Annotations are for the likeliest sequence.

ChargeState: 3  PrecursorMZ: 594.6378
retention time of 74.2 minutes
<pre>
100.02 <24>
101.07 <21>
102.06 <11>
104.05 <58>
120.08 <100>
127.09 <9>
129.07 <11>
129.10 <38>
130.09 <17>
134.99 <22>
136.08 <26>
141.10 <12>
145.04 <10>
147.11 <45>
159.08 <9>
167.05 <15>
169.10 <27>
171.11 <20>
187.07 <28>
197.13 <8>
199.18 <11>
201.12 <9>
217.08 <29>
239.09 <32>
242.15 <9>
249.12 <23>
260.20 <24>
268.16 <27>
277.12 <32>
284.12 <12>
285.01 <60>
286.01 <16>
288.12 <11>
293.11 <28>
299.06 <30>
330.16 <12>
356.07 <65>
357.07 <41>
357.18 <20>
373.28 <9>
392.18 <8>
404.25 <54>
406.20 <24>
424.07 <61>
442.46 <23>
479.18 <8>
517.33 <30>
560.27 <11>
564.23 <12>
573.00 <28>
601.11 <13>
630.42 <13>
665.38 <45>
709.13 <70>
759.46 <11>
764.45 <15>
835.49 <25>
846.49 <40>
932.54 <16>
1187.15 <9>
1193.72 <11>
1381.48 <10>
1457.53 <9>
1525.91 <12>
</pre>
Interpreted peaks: 147.11 = y1 +K, 404.25 = y4 +GTV, 517.33 = y5 +I, 630.42 = y6 +I, 759.46 = y7 +E, 846.49 = y8 +S, 277.12 = b2 +FE, 564.23 = b5 +TAD, 129.10 = y1-18, 130.09 = y1-17, 249.12 = a2, 242.15 = LGA internal, 288.12 = TAD internal, 330.16 = SEI internal, 357.18 = ADLG internal, 102.06 = imm(E), 104.05 = imm(M), 120.08 = imm(F)
Sequences that fit:
* FETADLGAMSEIIGTVK [0.99]
Modifications: none | Molecular formula: C78H128N18O27S | Calculated monoisotopic mass: 1780.8917 Da | Mass error: -0.1 ppm | Cleavages seen: 8 of 16 | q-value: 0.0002 | Protein match: PF03932 family protein CutC (cutC, A0AA87TE47) | Position in protein: 232-248 | Precursor neutral mass: 1780.892 Da | Residues whose order the peaks leave open: F1-E2, T3-D5, L6-M9, G14-V16

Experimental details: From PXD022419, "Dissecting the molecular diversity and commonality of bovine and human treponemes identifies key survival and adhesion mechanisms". Cleavage enzyme: trypsin. Source instrument: Q Exactive.